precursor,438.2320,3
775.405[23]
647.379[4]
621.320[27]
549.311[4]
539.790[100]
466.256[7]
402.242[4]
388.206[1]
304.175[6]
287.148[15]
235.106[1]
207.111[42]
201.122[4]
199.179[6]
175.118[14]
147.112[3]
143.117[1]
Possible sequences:
  AYFRPEFLNR (very strong)
Mods: none
Calculated mass: 1311.6724 Da
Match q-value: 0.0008
Fragment matches: 175.118: y1 | 207.111: a2 | 235.106: b2 | 304.175: internal-FR | 388.206: y6(2+) | 402.242: y3 | 466.256: y7(2+) | 539.790: y8(2+) | 549.311: y4 | 621.320: y9(2+) | 775.405: y6

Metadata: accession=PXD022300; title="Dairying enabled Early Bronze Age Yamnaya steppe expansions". Conditions of this sample: organism: Homo sapiens; material: dental calculus (ancient). The digesting enzyme was trypsin. Measurements were performed with Q Exactive HF as the instrument.